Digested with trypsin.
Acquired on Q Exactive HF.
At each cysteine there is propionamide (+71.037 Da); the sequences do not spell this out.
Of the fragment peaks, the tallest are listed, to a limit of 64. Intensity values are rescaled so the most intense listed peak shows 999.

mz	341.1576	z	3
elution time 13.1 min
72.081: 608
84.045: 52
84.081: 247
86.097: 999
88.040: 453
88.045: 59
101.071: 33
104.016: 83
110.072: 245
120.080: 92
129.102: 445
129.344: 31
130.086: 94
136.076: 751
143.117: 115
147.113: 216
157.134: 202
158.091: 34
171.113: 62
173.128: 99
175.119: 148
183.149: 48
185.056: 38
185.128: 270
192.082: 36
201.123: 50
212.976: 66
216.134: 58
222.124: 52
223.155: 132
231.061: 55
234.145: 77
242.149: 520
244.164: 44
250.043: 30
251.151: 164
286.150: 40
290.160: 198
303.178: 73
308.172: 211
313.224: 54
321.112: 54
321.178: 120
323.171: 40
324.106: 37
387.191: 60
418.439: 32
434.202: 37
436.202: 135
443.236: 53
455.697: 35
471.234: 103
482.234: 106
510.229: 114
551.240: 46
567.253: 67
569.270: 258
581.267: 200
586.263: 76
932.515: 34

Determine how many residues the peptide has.
Length: 9 residues.

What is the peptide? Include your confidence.
HIGYDDSSK
Confidence in the match: 99%

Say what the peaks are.
147.113: y1 +K; 234.145: y2 +S; 321.178: y3 +S; 436.202: y4 +D; 251.151: b2 +HI; 308.172: b3 +G; 471.234: b4 +Y; 586.263: b5 +D; 129.102: y1-H2O; 130.086: y1-NH3; 216.134: y2-H2O; 290.160: b3-H2O; 223.155: a2; 143.117: IG-CO internal; 171.113: IG internal; 231.061: DD internal; 84.081: immonium K-NH3; 86.097: immonium L/I; 88.040: immonium D; 110.072: immonium H; 136.076: immonium Y

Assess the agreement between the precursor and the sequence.
A theoretical m/z of 341.1577 puts the error at -0.3 ppm.

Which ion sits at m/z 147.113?
The annotation at m/z 147.113 is y1, which stands for the last residue (K), charge 1+.

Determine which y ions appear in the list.
y1, y2, y3 and y4.